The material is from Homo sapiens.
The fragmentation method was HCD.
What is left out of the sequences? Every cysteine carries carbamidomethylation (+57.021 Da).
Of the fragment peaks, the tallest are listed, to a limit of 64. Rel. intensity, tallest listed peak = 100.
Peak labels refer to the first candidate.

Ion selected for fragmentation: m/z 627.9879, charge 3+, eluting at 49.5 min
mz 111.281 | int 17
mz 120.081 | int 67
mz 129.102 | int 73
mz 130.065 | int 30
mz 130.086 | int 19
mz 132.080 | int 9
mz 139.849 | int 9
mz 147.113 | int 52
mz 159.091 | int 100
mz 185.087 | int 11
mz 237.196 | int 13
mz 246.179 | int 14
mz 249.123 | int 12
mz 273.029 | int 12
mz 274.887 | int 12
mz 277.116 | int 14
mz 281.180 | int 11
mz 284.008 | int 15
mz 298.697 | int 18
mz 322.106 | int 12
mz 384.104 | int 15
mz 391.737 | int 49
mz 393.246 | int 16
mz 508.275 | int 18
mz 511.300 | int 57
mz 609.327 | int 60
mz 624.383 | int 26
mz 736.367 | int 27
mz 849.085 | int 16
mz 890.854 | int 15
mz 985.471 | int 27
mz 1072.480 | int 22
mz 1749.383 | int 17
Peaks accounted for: 147.113 y1 +K, 246.179 y2 +V, 393.246 y3 +F, 508.275 y4 +D, 609.327 y5 +T, 985.471 y8 +DNF, 1072.480 y9 +S, 511.300 b4, 624.383 b5 +L, 129.102 y1-18, 130.086 y1-17, 249.123 int(FT), 120.081 immonium F, 159.091 immonium W
Rank 1: RKPELWSDNFTDFVK, probability 0.99
Chemical formula: C87H128N22O25 | Precursor mass error: -0.1 ppm | Intensity explained: 64% | Protein: Serine/threonine-protein kinase 4 (STK4, Q13043) | Residues: 245-259 | Order not shown by the fragments: R1-E4, D8-F10